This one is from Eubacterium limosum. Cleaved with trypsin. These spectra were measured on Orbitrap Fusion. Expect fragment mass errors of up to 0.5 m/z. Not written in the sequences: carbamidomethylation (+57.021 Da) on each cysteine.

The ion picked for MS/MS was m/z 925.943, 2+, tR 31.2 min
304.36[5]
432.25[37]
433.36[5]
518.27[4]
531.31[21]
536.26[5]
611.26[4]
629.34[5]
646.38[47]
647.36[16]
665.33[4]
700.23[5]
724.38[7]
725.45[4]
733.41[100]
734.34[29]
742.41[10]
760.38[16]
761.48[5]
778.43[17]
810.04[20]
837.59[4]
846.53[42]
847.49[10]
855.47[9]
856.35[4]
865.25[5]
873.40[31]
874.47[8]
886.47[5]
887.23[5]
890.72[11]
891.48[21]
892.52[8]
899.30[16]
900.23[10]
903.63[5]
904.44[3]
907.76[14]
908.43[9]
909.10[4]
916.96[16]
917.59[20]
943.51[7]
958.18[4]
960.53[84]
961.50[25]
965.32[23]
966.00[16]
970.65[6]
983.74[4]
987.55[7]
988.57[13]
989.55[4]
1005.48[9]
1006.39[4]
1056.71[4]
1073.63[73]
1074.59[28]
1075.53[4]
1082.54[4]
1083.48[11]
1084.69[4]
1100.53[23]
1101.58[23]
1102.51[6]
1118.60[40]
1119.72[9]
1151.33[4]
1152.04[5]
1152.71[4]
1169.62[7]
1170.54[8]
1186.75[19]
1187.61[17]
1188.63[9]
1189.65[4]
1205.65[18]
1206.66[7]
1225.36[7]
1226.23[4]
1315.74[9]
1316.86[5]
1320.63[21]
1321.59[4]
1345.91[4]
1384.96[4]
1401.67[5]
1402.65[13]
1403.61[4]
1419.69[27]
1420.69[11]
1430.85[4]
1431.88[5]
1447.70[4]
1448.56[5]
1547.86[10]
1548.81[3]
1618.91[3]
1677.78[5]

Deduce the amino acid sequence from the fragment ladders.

The precursor has m/z 925.943 and charge 2+, which gives a neutral mass of 1849.871 Da.

The y ions, taken from the C-terminus, build up from water plus a proton (19.018):
y2 304.36: +285.34 = a gap (could be E + R, or V + W, in either order)
y3 432.25: +127.89 = K/Q
y4 531.31: +99.06 = V
y5 646.38: +115.07 = D
y6 733.41: +87.03 = S
y7 846.53: +113.12 = L/I
y8 960.53: +114.00 = N
y9 1073.63: +113.10 = L/I
y10 1186.75: +113.12 = L/I
y11 1315.74: +128.99 = E
y12 1430.85: +115.11 = D
y14 1618.91: +188.06 = a gap (could be G + M, or S + T, in either order)
MH+ - last y ion: 231.97 = a gap (could be M + T, in either order)

Stepping through the b ions from the N-terminus, beginning from a proton (1.007):
b? 536.26: +535.25 = a stretch that the mass alone does not identify
b? 665.33: +129.07 = E
b? 778.43: +113.10 = L/I
b? 891.48: +113.05 = L/I
b? 1005.48: +114.00 = N
b? 1118.60: +113.12 = L/I
b? 1205.65: +87.05 = S
b? 1320.63: +114.98 = D
b? 1419.69: +99.06 = V
b? 1547.86: +128.17 = K/Q
MH+ - H2O - last b ion: 285.01 = a gap (could be E + R, or V + W, in either order)

These singly charged ions give only part of the sequence: {231.97}{188.06}DELLNLSDV(K/Q){285.34}. Leu and Ile weigh the same, so both are written L.

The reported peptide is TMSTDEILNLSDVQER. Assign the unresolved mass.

231.97: TM, 232.088 by calculation
188.06: ST, 188.080 by calculation
285.34: ER, 285.144 by calculation
Peptide mass: 1849.873 Da (calculated).

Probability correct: 99%
Peak annotations:
304.36,y2
432.25,y3
531.31,y4
646.38,y5
733.41,y6
846.53,y7
960.53,y8
1073.63,y9
1186.75,y10
1315.74,y11
1430.85,y12
1618.91,y14
810.04,y14^2
536.26,b5
665.33,b6
778.43,b7
891.48,b8
1005.48,b9
1118.60,b10
1205.65,b11
1320.63,b12
1419.69,b13
1547.86,b14
629.34,y5-17
943.51,y8-17
1169.62,y10-17
518.27,b5-18
760.38,b7-18
873.40,b8-18
987.55,b9-18
988.57,b9-17
1100.53,b10-18
1101.58,b10-17
1401.67,b13-18
1402.65,b13-17
916.96,precursor-18^2
433.36,y3 M+1
734.34,y6 M+1
761.48,b7-18 M+1
847.49,y7 M+1
874.47,b8-18 M+1
892.52,b8 M+1
961.50,y8 M+1
989.55,b9-17 M+1
1006.39,b9 M+1
1074.59,y9 M+1
1102.51,b10-17 M+1
1119.72,b10 M+1
1206.66,b11 M+1
1316.86,y11 M+1
1321.59,b12 M+1
1403.61,b13-17 M+1
1420.69,b13 M+1
1431.88,y12 M+1
1548.81,b14 M+1